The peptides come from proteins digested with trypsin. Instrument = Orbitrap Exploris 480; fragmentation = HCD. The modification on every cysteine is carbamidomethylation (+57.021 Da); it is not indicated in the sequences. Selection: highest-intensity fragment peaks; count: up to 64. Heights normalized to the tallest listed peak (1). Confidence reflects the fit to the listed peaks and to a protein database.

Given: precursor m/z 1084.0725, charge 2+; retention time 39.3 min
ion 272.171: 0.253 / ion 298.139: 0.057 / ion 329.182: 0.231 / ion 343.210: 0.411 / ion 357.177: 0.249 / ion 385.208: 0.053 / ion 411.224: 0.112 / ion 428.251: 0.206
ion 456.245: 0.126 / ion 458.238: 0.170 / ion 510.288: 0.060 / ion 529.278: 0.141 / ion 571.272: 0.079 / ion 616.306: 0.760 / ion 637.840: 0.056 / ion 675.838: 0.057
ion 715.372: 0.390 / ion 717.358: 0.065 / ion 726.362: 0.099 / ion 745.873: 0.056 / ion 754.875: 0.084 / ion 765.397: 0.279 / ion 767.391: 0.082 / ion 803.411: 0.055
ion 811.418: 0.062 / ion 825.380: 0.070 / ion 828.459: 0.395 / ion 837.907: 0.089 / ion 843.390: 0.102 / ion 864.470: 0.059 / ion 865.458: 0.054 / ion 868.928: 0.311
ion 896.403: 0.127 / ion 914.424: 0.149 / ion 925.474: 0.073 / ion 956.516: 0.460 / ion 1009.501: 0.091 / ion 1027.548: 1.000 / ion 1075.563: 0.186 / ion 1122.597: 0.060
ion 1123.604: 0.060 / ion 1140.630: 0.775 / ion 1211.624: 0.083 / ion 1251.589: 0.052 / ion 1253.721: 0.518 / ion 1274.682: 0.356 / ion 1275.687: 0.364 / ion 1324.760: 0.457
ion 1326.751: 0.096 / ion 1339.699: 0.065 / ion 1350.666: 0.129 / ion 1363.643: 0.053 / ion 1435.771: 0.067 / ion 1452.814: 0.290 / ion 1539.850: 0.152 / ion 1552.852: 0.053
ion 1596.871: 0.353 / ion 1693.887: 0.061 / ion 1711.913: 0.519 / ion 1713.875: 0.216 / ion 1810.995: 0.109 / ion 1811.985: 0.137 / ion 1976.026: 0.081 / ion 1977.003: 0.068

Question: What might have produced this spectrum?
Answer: GEGLVDGSQALLAQLVSADAPR
How sure: 99%
Could also be: -

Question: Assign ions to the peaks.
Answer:
* 272.17 = y2
* 329.18 = a4
* 343.21 = y3
* 357.18 = b4
* 385.21 = internal GLVD
* 428.25 = a5
* 456.25 = b5
* 458.24 = y4
* 529.28 = y5
* 571.27 = b6
* 616.31 = y6
* 715.37 = y7
* 825.38 = b9-H2O
* 828.46 = y8
* 843.39 = b9
* 896.40 = b10-H2O
* 914.42 = b10
* 956.52 = y9
* 1009.50 = b11-H2O
* 1027.55 = y10
* 1075.56 = p-NH3²⁺
* 1123.60 = y11-NH3
* 1140.63 = y11
* 1211.62 = b13
* 1253.72 = y12
* 1324.76 = y13
* 1339.70 = b14
* 1452.81 = y14
* 1539.85 = y15
* 1596.87 = y16
* 1693.89 = y17-H2O
* 1711.91 = y17

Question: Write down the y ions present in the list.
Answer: y2, y3, y4, y5, y6, y7, y8, y9, y10, y11, y12, y13, y14, y15, y16 and y17.

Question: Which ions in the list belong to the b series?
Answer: b4, b5, b6, b9, b10, b13 and b14.

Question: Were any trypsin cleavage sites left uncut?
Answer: There are none.